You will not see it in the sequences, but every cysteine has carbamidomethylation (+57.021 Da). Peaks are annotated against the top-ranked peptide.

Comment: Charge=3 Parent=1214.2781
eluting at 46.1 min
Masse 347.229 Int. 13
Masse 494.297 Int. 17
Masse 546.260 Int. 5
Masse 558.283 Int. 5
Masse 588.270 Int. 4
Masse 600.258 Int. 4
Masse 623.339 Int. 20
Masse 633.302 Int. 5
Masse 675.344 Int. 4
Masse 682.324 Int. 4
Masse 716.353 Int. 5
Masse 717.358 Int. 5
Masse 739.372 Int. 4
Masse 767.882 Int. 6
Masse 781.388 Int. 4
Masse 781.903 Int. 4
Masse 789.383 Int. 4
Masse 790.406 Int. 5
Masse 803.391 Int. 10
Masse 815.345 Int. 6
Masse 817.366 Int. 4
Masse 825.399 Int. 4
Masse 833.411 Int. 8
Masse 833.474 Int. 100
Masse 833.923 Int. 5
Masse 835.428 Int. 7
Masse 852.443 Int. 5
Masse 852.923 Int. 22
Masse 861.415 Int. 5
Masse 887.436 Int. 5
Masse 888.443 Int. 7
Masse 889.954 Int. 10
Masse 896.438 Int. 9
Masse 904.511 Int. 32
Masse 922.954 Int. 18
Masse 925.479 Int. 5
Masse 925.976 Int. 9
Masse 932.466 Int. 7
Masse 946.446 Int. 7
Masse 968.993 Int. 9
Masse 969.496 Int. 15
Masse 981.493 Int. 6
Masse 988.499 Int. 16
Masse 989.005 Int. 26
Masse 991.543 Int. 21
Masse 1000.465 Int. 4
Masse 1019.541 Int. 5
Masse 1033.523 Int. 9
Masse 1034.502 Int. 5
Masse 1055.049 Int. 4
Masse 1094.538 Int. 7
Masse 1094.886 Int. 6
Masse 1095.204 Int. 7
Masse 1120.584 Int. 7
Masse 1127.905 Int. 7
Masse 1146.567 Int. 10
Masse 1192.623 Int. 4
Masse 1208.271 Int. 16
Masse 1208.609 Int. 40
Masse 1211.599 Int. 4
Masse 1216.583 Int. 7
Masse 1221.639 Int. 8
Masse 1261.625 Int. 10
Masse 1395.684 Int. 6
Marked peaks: 347.23 [y3], 494.30 [y4], 623.34 [y5], 833.47 [y7], 904.51 [y8], 991.54 [y9], 1120.58 [y10], 1221.64 [y11], 675.34 [y12(2+)], 833.41 [y15(2+)], 889.95 [y16(2+)], 925.48 [y17(2+)], 968.99 [y18(2+)], 852.44 [b8], 981.49 [b9], 717.36 [y13-NH3(2+)], 781.39 [y14-NH3(2+)], 1208.27 [precursor-H2O(3+)], 1208.61 [precursor-NH3(3+)], 925.98 [y17(2+) isotope], 969.50 [y18(2+) isotope]
Peptide call: LEVPNADLENYIYAVSALSQTQTESAPIEFSIK, secure, 99%
PTMs: none; Matched intensity: 54%

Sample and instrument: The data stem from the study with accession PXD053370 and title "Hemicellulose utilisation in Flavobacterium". The sample comes from Flavobacterium sp. F52. Conditions of this sample: strain: DSM2064 (UW101); material: whole cells; medium: minimal A medium with xyloglucan. The digest was prepared with trypsin. Instrument for these spectra: Orbitrap Fusion.